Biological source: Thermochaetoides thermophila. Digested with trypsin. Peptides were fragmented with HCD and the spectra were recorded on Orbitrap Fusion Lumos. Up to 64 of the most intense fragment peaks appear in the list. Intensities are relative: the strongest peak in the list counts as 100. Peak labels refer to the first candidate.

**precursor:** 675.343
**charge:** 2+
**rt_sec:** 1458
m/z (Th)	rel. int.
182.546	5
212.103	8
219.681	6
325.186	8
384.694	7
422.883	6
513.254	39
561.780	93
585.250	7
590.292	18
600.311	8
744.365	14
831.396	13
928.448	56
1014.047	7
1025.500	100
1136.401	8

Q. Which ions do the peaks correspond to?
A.
y(11): 1025.500
y(12)++: 561.780
y(10): 928.448
y(11)++: 513.254
y(13)++: 590.292
y(8): 744.365
y(9): 831.396
y(6): 600.311
b(4): 325.186
internal GGP: 212.103

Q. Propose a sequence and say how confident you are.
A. LGGPPPSGSSPGSPR
Confidence: very strong

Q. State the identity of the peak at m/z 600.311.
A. For m/z 600.311, the assignment is y(6): the last 6 residues (SPGSPR), charge 1+.

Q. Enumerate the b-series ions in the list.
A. b4.

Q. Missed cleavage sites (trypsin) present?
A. Zero missed sites.